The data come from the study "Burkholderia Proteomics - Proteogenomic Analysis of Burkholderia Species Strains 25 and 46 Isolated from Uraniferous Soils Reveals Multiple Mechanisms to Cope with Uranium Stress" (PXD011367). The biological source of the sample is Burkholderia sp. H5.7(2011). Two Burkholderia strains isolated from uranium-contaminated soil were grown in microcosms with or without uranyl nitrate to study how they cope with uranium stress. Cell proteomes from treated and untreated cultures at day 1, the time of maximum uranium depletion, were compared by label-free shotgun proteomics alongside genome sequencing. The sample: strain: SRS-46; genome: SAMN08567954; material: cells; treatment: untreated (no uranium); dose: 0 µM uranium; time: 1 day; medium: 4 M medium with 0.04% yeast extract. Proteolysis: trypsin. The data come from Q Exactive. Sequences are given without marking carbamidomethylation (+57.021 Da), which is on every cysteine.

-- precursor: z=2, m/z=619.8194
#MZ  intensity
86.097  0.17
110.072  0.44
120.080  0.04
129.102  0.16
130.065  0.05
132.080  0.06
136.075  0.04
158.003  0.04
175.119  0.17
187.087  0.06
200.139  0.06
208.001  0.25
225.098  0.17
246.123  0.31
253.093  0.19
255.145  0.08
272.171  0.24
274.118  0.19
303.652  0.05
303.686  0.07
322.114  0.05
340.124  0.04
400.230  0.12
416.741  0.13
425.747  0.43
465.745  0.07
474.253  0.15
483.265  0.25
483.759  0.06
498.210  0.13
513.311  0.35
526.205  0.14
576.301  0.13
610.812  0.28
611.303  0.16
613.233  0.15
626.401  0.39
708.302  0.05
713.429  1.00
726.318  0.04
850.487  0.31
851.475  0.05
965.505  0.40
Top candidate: SWDHSIIQPR
Posterior probability: 70%
Close rivals: SWDHSILQPR (prob. 30%)
The sequence fits with Ile and with Leu.
Measured neutral mass: 1237.624 Da
Identified fragments for the first candidate:
713.429: y6
110.072: immonium H
425.747: y7^2
965.505: y8
626.401: y5
513.311: y4
246.123: a2
850.487: y7
610.812: precursor-18^2
483.265: y8^2
272.171: y2
253.093: int. DH
274.118: b2
175.119: y1
225.098: int. HS
86.097: immonium L/I
611.303: precursor-17^2
474.253: y8-18^2
613.233: b5
526.205: b4
416.741: y7-18^2
498.210: a4
576.301: y9^2
400.230: y3
255.145: y2-17
708.302: b6-18
322.114: int. DHS-18
726.318: b6
340.124: int. DHS